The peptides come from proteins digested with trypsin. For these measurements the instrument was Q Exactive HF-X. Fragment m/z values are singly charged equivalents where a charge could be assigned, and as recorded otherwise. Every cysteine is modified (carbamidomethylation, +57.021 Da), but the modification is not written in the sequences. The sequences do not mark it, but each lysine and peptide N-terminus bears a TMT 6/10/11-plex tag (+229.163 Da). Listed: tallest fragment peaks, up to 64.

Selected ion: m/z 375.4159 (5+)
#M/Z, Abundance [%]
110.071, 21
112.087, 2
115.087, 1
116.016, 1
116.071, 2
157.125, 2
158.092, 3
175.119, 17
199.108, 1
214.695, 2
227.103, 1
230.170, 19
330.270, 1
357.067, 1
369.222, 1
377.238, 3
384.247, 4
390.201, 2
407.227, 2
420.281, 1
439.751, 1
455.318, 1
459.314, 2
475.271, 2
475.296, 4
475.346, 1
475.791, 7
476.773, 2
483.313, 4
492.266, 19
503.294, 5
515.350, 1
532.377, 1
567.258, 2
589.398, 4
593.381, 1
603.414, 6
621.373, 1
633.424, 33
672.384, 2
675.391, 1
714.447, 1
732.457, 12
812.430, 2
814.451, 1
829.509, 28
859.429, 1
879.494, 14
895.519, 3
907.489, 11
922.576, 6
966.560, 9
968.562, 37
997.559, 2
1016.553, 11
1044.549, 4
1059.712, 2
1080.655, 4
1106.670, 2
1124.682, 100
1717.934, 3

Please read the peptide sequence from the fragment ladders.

Precursor m/z 375.4159, charge 5+, neutral mass 1872.043 Da.

y-ion series, C-terminus onward, starting at 19.018 (water plus a proton):
y1 175.119: +156.101 = R
y2 532.377: +357.258 = K(+229.16)
y3 603.414: +71.037 = A
y4 732.457: +129.043 = E
y5 829.509: +97.052 = P
y6 966.560: +137.051 = H
Subtract the last y ion from the whole peptide (MH+): 906.49 = a gap (residues unknown)

b ladder, read from the N-terminal end, beginning with a proton (1.007):
b1 390.201: +389.194 = C(+57.02) with the terminal +229.16
b3 907.489: +517.288 = a gap that could be C(+57.02) + K(+229.16)
b4 1044.549: +137.060 = H

These singly charged ions give only part of the sequence: C[gap 517.288]HPEAKR.

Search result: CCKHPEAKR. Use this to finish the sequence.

C[Carbamidomethyl]K[TMT6plex] accounts for the 517.288 gap (calc. 517.289).
Peptide mass: 1872.043 Da (calculated).

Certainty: 99%
Peak labels: {"175.119": "y1", "532.377": "y2", "603.414": "y3", "732.457": "y4", "829.509": "y5", "966.560": "y6", "390.201": "b1", "907.489": "b3", "1044.549": "b4", "158.092": "y1-NH3", "515.350": "y2-NH3", "714.447": "y4-H2O", "475.271": "y6-NH3 2+", "879.494": "a3", "1016.553": "a4", "110.071": "imm. H", "112.087": "imm. R-NH3", "230.170": "cleaved tag"}